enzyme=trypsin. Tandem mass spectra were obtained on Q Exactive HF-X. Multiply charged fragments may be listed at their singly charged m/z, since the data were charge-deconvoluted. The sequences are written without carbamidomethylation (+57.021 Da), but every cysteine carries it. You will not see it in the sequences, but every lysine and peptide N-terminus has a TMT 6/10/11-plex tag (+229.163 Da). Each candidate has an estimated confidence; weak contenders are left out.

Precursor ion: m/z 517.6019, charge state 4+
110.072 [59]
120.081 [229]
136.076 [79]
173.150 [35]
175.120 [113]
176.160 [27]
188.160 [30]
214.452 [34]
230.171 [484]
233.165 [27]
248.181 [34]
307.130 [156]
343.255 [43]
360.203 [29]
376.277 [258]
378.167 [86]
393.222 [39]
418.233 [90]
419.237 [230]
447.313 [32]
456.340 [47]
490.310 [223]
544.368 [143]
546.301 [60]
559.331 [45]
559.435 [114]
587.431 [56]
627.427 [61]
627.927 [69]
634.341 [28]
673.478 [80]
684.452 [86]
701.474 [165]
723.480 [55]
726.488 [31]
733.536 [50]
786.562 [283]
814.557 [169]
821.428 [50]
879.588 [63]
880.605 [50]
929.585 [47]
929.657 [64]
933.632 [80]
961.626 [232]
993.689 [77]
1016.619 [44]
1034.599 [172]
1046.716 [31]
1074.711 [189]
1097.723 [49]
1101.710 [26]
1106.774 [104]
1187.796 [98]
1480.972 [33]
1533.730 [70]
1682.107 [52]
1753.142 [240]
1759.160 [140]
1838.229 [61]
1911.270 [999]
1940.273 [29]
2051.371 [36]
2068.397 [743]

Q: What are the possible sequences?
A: KNIFLLFKK
Assignment confidence: confident, 99%

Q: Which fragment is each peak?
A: 376.277 is y1; 733.536 is y2; 880.605 is y3; 993.689 is y4; 1106.774 is y5; 627.427 is y6++; 1480.972 is y8; 587.431 is b1; 701.474 is b2; 814.557 is b3; 961.626 is b4; 1074.711 is b5; 1187.796 is b6; 684.452 is b2-NH3; 559.435 is a1; 673.478 is a2; 786.562 is a3; 933.632 is a4; 1046.716 is a5; 120.081 is imm. F; 230.171 is intact tag; 627.927 is y6++ isotope

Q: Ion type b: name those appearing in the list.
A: b1, b2, b3, b4, b5 and b6.